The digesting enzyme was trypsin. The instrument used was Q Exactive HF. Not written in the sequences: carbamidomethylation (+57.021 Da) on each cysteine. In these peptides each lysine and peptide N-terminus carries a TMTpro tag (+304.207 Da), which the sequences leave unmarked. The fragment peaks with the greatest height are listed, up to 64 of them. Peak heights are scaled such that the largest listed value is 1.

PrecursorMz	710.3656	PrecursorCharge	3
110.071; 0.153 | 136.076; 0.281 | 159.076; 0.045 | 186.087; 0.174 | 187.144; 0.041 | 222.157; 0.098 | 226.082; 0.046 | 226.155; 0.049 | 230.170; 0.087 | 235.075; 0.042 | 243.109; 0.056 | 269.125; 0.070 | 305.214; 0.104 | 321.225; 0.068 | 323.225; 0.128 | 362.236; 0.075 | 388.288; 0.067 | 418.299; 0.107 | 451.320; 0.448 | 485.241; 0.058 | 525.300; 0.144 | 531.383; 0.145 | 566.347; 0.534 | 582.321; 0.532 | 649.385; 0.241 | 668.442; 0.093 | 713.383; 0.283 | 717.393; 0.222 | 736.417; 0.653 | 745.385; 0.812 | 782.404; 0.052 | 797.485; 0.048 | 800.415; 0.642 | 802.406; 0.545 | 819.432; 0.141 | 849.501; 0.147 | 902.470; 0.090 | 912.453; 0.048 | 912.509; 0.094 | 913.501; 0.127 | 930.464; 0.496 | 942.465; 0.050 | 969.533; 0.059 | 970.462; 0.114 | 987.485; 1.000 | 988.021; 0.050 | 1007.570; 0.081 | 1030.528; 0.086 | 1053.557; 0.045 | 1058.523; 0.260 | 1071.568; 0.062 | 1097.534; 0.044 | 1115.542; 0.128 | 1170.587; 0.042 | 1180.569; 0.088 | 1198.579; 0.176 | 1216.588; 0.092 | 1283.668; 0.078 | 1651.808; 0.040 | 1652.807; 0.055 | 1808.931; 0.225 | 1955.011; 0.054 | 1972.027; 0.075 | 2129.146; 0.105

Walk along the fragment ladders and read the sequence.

The precursor is at m/z 710.3656, its charge is 3+, and its neutral mass is 2128.075 Da.

y series from the C-terminal end, starting value H2O + H+ (19.018):
y1 451.320: +432.302 = K(+304.21)
y2 566.347: +115.027 = D
y3 713.383: +147.036 = M(+15.99)
y4 800.415: +87.032 = S
y5 913.501: +113.086 = L/I
y7 1071.568: +158.067 = tentatively A + S, or G + T, order unknown
Whole peptide (MH+) minus the last y ion: 1057.51 = a gap that this step does not resolve

Reading the b ions from the N-terminus, with a proton (1.007) as the start:
b1 362.236: +361.229 = G with the terminal +304.21
b2 525.300: +163.064 = Y
b3 582.321: +57.021 = G
b4 745.385: +163.064 = Y
b5 802.406: +57.021 = G
b6 930.464: +128.058 = Q
b7 987.485: +57.021 = G
b8 1058.523: +71.038 = A
b9 1115.542: +57.019 = G
b10 1216.588: +101.046 = T

With a calculated mass of 2128.076 Da, GYGYGQGAGTLSM[Oxidation]DK is the matched peptide. The ladders do not distinguish L from I.

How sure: 99%
Interpreted peaks: [(136.076, "imm. Y"), (159.076, "int(GT)"), (186.087, "int(GQ)"), (235.075, "int(SM[Oxidation])"), (243.109, "int(GQG)"), (305.214, "whole tag"), (362.236, "b1"), (451.320, "y1"), (525.300, "b2"), (566.347, "y2"), (582.321, "b3"), (649.385, "y3-CH4SO"), (713.383, "y3"), (717.393, "a4"), (736.417, "y4-CH4SO"), (745.385, "b4"), (782.404, "y4-H2O"), (800.415, "y4"), (802.406, "b5"), (849.501, "y5-CH4SO"), (902.470, "a6"), (912.453, "b6-H2O"), (913.501, "y5"), (930.464, "b6"), (970.462, "b7-NH3"), (987.485, "b7"), (1007.570, "y7-CH4SO"), (1030.528, "a8"), (1053.557, "y7-H2O"), (1058.523, "b8"), (1071.568, "y7"), (1097.534, "b9-H2O"), (1115.542, "b9"), (1198.579, "b10-H2O"), (1216.588, "b10")]